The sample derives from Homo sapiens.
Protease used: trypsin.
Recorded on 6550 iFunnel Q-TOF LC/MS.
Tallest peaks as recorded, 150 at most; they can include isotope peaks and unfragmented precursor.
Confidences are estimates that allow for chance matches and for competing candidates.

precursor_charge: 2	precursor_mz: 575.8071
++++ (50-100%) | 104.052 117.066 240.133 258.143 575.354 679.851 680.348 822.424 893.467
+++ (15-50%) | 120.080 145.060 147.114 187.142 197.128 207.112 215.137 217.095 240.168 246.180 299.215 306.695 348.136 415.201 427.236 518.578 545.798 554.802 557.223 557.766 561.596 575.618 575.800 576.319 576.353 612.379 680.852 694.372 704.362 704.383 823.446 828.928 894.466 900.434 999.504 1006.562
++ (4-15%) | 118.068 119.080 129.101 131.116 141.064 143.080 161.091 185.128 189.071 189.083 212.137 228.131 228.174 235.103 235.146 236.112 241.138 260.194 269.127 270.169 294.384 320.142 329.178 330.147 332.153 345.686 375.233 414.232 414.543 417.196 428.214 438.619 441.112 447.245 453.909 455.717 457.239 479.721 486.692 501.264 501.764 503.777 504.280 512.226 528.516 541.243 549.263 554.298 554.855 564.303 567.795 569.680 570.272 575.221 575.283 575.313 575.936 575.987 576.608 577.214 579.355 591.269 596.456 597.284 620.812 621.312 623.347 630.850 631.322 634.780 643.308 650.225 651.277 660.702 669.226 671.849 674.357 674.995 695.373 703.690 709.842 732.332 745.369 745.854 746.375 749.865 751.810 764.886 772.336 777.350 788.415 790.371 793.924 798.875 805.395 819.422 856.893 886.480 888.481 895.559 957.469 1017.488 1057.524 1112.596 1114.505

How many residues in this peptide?
Peptide length = 10 residues.

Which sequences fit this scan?
(carb)-TIAQDYGVLK
Confidence in the match: 85%
Other possibilities: another sequence or form (prob. 15%)

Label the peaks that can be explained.
y1 at 147.114, y2 at 260.194, y5 at 579.355, y6 at 694.372, y7 at 822.424, y8 at 893.467, y8^2+ at 447.245, y9 at 1006.562, y9^2+ at 503.777, b1 at 145.060, b2 at 258.143, b3 at 329.178, b4 at 457.239, y1-H2O at 129.101, y7-NH3 at 805.395, b2-H2O at 240.133, a1 at 117.066, int IAQD at 428.214, a1 isotope at 118.068, b2-H2O isotope at 241.138, y9^2+ isotope at 504.280, y6 isotope at 695.373, y8 isotope at 894.466

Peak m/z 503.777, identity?
Peak at m/z 503.777, assigned y9^2+: the last 9 residues (IAQDYGVLK), charge 2+.

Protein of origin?
Peroxiredoxin-1 (PRDX1, Q06830), residues 111 to 120.

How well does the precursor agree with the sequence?
With a calculated m/z of 575.8088, the error comes to -2.9 ppm.